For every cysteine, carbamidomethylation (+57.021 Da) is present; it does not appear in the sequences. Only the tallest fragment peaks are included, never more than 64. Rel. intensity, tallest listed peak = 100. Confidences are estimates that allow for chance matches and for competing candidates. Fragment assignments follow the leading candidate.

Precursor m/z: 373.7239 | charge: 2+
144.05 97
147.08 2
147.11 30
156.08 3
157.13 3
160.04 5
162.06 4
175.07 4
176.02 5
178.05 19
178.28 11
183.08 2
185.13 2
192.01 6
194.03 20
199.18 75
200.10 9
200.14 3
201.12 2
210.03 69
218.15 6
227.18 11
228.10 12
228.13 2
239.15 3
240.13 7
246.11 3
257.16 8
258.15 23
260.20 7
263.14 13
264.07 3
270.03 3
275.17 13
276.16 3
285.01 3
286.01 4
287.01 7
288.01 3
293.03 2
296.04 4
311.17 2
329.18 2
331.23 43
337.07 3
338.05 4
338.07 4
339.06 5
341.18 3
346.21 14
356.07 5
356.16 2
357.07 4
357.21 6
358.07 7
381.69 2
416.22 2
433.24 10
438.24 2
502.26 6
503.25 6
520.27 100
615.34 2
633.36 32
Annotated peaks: [(147.11, "y1 +K"), (275.17, "y2 +Q"), (346.21, "y3 +A"), (433.24, "y4 +S"), (520.27, "y5 +S"), (633.36, "y6 +I"), (227.18, "b2 +II"), (257.16, "y2-H2O"), (258.15, "y2-NH3"), (329.18, "y3-NH3"), (416.22, "y4-NH3"), (502.26, "y5-H2O"), (503.25, "y5-NH3"), (615.34, "y6-H2O"), (199.18, "a2"), (147.08, "int(SS-CO)"), (175.07, "int(SS)"), (200.10, "int(AQ)"), (201.12, "int(IS)"), (228.10, "int(SSA-H2O)"), (246.11, "int(SSA)")]
ID: IISSAQK
Probability: 99%
Theoretical neutral mass: 745.4334 Da | Precursor error: -0.2 ppm | Matched intensity: 47% | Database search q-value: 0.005 | Neutral mass: 745.433 Da | Order not fixed by the main ion series: none

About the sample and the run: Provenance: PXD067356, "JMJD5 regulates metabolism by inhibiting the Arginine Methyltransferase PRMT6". The study covers Homo sapiens and Mus musculus. Recorded for this sample: genotype: JMJD5 catalytically dead mutant. Enzyme: trypsin. The fragmentation method was HCD, and the measurements were made on Orbitrap Fusion Lumos.